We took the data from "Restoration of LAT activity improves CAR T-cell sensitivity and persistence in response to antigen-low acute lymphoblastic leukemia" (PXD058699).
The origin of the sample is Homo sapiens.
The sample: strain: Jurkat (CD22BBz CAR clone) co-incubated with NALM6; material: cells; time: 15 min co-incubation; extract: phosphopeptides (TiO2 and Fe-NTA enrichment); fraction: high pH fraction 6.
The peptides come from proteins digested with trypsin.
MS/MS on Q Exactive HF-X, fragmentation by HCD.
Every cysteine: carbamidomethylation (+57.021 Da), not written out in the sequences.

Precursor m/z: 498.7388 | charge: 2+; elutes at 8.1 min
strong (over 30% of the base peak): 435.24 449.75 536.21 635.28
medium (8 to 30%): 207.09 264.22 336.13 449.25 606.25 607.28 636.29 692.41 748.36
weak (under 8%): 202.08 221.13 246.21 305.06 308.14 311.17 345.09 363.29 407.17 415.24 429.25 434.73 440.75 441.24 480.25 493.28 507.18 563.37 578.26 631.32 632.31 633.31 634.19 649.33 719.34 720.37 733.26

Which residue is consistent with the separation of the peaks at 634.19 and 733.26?
Observed difference: 99.07. Matching residue: valine (V). Residue mass: 99.07.

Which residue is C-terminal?
Lysine, i.e. K.

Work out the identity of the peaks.
207.09 b(2)-H3PO4
246.21 y(2)-H2O
264.22 y(2)
305.06 b(2)
336.13 b(3)-H3PO4
363.29 y(3)
407.17 b(4)-H3PO4
415.24 y(7)^2
449.75 precursor-H3PO4^2
536.21 b(5)-H3PO4
563.37 y(5)
634.19 b(5)
635.28 b(6)-H3PO4
692.41 y(6)
733.26 b(6)
748.36 b(7)-H3PO4

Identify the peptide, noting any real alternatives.
* S(ph)HEAEVLK(+4) [secure]

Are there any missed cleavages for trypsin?
No missed sites.